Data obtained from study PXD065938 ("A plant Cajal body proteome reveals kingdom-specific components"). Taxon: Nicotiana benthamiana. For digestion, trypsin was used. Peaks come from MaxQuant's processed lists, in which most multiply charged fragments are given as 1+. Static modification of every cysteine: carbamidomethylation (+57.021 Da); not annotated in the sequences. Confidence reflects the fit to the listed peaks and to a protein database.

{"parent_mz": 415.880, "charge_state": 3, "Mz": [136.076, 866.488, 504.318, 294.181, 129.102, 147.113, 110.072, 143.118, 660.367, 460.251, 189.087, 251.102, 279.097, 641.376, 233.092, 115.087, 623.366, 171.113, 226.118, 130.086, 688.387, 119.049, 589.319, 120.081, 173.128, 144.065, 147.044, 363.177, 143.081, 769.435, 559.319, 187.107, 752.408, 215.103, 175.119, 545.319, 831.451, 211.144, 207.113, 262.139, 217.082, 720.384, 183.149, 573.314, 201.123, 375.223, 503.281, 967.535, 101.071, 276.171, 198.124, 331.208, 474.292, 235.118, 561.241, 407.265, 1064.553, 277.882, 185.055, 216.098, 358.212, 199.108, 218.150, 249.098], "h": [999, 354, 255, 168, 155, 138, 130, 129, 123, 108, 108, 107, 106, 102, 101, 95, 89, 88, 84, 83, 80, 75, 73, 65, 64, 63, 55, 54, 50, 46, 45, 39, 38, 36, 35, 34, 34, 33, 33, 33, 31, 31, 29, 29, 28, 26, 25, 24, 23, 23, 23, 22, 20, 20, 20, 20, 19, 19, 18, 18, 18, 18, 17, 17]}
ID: YDTPQHPIFK [99%]
Modifications: none
Molecular formula: C59H84N14O16
Theoretical neutral mass: 1244.6190 Da
Share of listed intensity explained: 68%
Cleavages seen: 8 of 9
Measured neutral mass: 1244.618 Da
Stretches of unproven order: Y1-D2
Fragment matches: 147.11 y(1) +K; 294.18 y(2) +F; 407.27 y(3) +I; 504.32 y(4) +P; 641.38 y(5) +H; 769.44 y(6) +Q; 866.49 y(7) +P; 967.54 y(8) +T; 279.10 b(2) +YD; 129.10 y(1)-H2O; 130.09 y(1)-NH3; 276.17 y(2)-H2O; 752.41 y(6)-NH3; 1064.55 y(9)-H2O; 251.10 a(2); 171.11 int TP-CO; 183.15 int PI-CO; 189.09 int DT-CO; 198.12 int PQ-CO; 199.11 int TP; 211.14 int PI; 217.08 int DT; 226.12 int PQ; 235.12 int HP; 358.21 int PIF; 363.18 int PQH; 573.31 int PQHPI; 720.38 int PQHPIF; 101.07 Imm-Q; 110.07 Imm-H; 120.08 Imm-F; 136.08 Imm-Y